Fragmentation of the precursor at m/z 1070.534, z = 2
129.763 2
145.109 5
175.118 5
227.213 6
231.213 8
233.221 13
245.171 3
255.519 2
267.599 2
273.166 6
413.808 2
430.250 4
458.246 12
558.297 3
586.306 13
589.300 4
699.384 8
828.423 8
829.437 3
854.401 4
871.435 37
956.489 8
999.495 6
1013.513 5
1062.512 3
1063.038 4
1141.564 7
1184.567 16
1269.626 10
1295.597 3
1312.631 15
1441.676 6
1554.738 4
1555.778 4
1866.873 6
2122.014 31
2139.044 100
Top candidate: (itraq4)-QGQQLEQGQQPGQGQQTR
Confidence: 99%
Calculated monoisotopic mass: 2139.0539 Da | Share of listed intensity explained: 50% | Neutral mass: 2139.053 Da
Identified fragments: 175.118 is y1, 589.300 is y5, 871.435 is y8, 999.495 is y9, 1184.567 is y11, 1312.631 is y12, 1441.676 is y13, 1554.738 is y14, 273.166 is b1, 458.246 is b3, 586.306 is b4, 699.384 is b5, 828.423 is b6, 956.489 is b7, 1013.513 is b8, 1141.564 is b9, 1269.626 is b10, 854.401 is y8-NH3, 1295.597 is y12-NH3, 245.171 is a1, 430.250 is a3, 145.109 is whole tag

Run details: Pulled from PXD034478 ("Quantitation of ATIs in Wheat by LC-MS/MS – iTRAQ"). Species listed for the study: Triticum aestivum and Triticum turgidum subsp. durum. Sample conditions: material: wholemeal flour (grain); extract: total extractable protein (50% 1-propanol, Tris-HCl, DTT), tryptic peptides; itraq mix: control cultivar (114, 116) and ATI-silenced line (115, 117). The enzyme used for digestion was trypsin. The instrument was Q Exactive HF.